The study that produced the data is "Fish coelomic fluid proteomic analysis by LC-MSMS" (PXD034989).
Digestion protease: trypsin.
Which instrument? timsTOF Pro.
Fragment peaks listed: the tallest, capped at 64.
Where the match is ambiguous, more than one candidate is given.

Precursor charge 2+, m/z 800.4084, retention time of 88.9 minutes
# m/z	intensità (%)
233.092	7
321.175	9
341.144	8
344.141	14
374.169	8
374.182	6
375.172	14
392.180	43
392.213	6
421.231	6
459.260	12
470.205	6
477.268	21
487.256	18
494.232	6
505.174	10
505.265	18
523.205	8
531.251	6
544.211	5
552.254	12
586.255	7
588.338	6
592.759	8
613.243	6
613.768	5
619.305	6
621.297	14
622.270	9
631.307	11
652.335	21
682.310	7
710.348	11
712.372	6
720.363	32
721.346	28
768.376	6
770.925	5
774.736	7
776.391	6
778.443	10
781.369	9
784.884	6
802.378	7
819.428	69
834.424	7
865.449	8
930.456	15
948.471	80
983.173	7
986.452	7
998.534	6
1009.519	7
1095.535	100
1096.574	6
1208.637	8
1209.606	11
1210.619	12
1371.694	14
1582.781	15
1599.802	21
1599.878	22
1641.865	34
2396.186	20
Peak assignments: 321.175 y3 +SSK; 621.297 y5 +NW; 720.363 y6 +V; 819.428 y7 +V; 948.471 y8 +E; 1095.535 y9 +F; 1208.637 y10 +L; 1371.694 y11 +Y; 392.180 b3 +EVY; 505.265 b4 +L; 652.335 b5 +F; 781.369 b6 +E; 930.456 y8-H2O; 374.169 b3-H2O; 487.256 b4-H2O; 477.268 a4; 1599.802 precursor
Possible peptides:
#1 EVYLFEVVNWSSK (0.99)
PTMs: none
Molecular formula: C76H110N16O22
Theoretical neutral mass: 1598.7981 Da
Bonds covered: 8 of 12
Neutral mass: 1598.802 Da
Residues the ladder does not order: E1-V2, N9-W10, S11-K13